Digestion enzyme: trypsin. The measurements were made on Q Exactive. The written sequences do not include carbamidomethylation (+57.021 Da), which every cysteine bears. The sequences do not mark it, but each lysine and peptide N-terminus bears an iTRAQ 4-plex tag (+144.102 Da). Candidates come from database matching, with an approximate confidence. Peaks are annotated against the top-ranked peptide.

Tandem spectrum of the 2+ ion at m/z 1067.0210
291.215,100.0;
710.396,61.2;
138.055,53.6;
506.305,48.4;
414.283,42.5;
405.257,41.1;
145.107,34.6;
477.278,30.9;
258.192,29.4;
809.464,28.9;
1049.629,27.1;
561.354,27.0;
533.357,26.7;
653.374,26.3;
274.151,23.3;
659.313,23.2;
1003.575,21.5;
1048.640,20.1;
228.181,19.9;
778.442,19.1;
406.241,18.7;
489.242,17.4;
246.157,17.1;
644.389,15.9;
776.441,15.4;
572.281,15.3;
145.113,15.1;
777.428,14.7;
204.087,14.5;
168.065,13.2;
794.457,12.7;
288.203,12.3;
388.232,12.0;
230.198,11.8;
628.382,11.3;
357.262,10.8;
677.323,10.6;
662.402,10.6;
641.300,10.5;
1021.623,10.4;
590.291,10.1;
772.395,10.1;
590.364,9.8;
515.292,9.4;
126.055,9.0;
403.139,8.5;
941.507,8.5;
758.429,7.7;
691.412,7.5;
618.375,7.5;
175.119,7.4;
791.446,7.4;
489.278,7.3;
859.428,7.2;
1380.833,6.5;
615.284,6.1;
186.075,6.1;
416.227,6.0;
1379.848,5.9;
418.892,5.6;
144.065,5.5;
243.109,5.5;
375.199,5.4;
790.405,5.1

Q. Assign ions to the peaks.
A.
ion	m/z
a1	246.157
b1	274.151
y1	291.215
b2	375.199
y2-H2O	388.232
CNQ internal	403.139
y2	406.241
y3	477.278
b3	489.242
b4-H2O	572.281
b4	590.291
y4	590.364
b5-H2O	659.313
b5	677.323
y5	691.412
y6	778.442
b6	790.405
y7	941.507

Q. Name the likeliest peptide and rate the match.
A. ETNTSICNQYSTIADK
Confidence: 99%

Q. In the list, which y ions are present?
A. y1, y2, y3, y4, y5, y6 and y7.